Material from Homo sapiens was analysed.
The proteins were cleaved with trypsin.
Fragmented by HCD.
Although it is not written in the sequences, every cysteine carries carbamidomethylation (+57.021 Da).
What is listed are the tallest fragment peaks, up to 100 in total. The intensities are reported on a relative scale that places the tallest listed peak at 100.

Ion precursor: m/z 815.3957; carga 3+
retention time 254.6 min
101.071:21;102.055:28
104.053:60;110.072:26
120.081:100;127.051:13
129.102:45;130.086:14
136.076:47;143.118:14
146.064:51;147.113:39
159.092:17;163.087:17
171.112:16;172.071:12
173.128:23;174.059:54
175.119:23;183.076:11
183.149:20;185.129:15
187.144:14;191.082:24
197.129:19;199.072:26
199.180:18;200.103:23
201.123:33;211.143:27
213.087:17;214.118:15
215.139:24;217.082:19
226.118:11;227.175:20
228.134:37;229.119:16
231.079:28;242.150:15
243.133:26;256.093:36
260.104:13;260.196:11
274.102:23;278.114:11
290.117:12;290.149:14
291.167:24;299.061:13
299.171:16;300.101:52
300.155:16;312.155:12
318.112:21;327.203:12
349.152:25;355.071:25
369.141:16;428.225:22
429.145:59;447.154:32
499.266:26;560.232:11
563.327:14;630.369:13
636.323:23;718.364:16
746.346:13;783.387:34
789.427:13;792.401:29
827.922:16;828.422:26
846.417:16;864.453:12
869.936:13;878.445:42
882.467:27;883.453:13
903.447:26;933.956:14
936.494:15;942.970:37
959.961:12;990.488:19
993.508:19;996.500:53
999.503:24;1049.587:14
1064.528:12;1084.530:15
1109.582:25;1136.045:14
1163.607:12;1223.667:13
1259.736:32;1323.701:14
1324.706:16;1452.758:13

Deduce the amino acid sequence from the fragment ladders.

With a charge of 3+, the precursor at m/z 815.3957 amounts to 2443.165 Da as a neutral molecule.

y ions: C-terminus first, starting mass water plus a proton (19.018):
y1 147.113: +128.095 = K
y3 291.167: +144.054 = a gap, perhaps G + S
y4 428.225: +137.058 = H
y5 499.266: +71.041 = A
y6 636.323: +137.057 = H
y7 783.387: +147.064 = F
y8 882.467: +99.080 = V
y9 996.500: +114.033 = N
y10 1109.582: +113.082 = L/I
y12 1323.701: +214.119 = a gap, perhaps L/I + T
y13 1452.758: +129.057 = E
Interval from the last y ion to the full peptide (MH+): 991.41 = a gap (residues unknown)

b ladder, starting at 1.007 for a proton, read from the N-terminus:
b1 174.059: +173.052 = M with the terminal +42.01
b2 231.079: +57.020 = G
b3 318.112: +87.033 = S
b4 447.154: +129.042 = E
b5 560.232: +113.078 = L/I

Joining the ladders at b 560.232 and y 1452.758: 432.19 = a gap (residues unknown)

Combined: (ac)-MGSEL{432.19}E{214.119}LNVFHAH{144.054}K. These steps give only the mass of each gap. Leu and Ile weigh the same, so both are written L.

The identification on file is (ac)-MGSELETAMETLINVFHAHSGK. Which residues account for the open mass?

Gap 432.19 -> ETAM (432.168)
Gap 214.119 -> TL (214.132)
Gap 144.054 -> SG (144.053)
Whole peptide: calculated 2443.151 Da, measured 2443.165.

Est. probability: 0.99
Peak identities: {"147.113": "y_1+", "291.167": "y_3+", "428.225": "y_4+", "499.266": "y_5+", "636.323": "y_6+", "783.387": "y_7+", "882.467": "y_8+", "996.500": "y_9+", "1109.582": "y_10+", "1323.701": "y_12+", "1452.758": "y_13+", "792.401": "y_14++", "827.922": "y_15++", "878.445": "y_16++", "942.970": "y_17++", "999.503": "y_18++", "1136.045": "y_21++", "174.059": "b_1+", "231.079": "b_2+", "318.112": "b_3+", "447.154": "b_4+", "560.232": "b_5+", "129.102": "y_1-H2O+", "130.086": "y_1-NH3+", "864.453": "y_8-H2O+", "718.364": "y_13-NH3++", "869.936": "y_16-NH3++", "933.956": "y_17-H2O++", "300.101": "b_3-H2O+", "429.145": "b_4-H2O+", "146.064": "a_1+", "290.117": "a_3+", "187.144": "TL-CO internal", "197.129": "TL-H2O internal", "199.072": "SE-H2O internal", "199.180": "LI-CO internal", "214.118": "NV internal", "215.139": "TL internal", "217.082": "SE internal", "227.175": "LI internal", "228.134": "IN internal", "243.133": "EL internal", "256.093": "GSE-H2O internal", "274.102": "GSE internal", "327.203": "INV internal", "102.055": "immonium E", "104.053": "immonium M", "110.072": "immonium H", "120.081": "immonium F", "828.422": "y_15++ M+1", "1324.706": "y_12+ M+1"}